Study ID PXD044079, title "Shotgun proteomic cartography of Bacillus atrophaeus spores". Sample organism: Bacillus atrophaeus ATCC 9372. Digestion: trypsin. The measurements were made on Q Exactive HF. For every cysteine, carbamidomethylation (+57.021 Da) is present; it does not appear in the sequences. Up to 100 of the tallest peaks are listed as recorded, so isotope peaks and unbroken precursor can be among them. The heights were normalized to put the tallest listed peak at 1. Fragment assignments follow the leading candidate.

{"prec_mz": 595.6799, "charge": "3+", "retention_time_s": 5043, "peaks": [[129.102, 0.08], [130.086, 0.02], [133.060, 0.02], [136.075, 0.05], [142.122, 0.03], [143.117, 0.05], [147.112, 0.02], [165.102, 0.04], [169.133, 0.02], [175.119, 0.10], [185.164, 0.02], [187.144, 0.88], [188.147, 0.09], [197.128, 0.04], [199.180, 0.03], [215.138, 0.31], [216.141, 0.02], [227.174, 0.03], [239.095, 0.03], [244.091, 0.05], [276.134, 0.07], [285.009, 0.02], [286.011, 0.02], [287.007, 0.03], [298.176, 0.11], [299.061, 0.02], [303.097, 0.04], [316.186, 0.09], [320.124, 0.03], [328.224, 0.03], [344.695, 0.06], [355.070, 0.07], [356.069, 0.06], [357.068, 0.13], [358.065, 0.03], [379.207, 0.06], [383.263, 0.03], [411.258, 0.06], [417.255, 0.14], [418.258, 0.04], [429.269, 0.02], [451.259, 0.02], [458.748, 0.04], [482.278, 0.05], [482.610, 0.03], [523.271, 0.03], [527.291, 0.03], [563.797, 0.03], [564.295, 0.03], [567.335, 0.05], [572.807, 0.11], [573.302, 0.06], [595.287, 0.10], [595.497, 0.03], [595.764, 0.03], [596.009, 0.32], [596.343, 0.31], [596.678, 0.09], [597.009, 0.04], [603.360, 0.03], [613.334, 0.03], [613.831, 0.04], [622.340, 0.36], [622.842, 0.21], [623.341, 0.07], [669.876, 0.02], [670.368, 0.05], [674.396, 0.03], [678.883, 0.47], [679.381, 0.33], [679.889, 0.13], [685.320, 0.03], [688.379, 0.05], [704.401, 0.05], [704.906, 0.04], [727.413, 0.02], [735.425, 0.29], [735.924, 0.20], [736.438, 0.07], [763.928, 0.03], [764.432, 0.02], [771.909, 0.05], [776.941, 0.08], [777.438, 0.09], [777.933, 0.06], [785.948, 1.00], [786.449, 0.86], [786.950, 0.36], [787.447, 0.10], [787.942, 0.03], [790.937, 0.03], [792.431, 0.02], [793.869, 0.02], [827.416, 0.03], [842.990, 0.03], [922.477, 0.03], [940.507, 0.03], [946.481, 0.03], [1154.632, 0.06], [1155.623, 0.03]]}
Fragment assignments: y13(2+) (785.95), a2 (187.14), y13(2+) 13C (786.45), y11(2+) (678.88), y13(2+) 13C2 (786.95), y10(2+) (622.34), y11(2+) 13C (679.38), b2 (215.14), y12(2+) (735.43), y10(2+) 13C (622.84), y12(2+) 13C (735.92), y3 (417.26), y11(2+) 13C2 (679.89), y9(2+) (572.81), b3-18 (298.18), y1 (175.12), y13(2+) 13C3 (787.45), b3 (316.19), a2 13C (188.15), y13-17(2+) (777.44), y13-18(2+) (776.94), y10(2+) 13C2 (623.34), y5(2+) (344.70), b4-18 (411.26), y13-17(2+) 13C (777.93), y5 (688.38), y5-18 (670.37), y10-17(2+) (613.83), y7(2+) (458.75), b2-18 (197.13), y3 13C (418.26), int LTL (328.22), int LI-28 (199.18), y8(2+) (523.27), y9-17(2+) (564.30), y9-18(2+) (563.80), y10-18(2+) (613.33), int LI (227.17), b4 (429.27), b2 13C (216.14), y11-18(2+) (669.88)
Proposed peptide: TLTLIVVELDRDKNR
Probability: 99%
Other possibilities: none in contention
Modifications: none
Theoretical neutral mass: 1784.0156 Da
Explained intensity: 71%
Bonds covered: 10 of 14
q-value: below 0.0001
Taxon: Bacillus atrophaeus
Precursor neutral mass: 1784.018 Da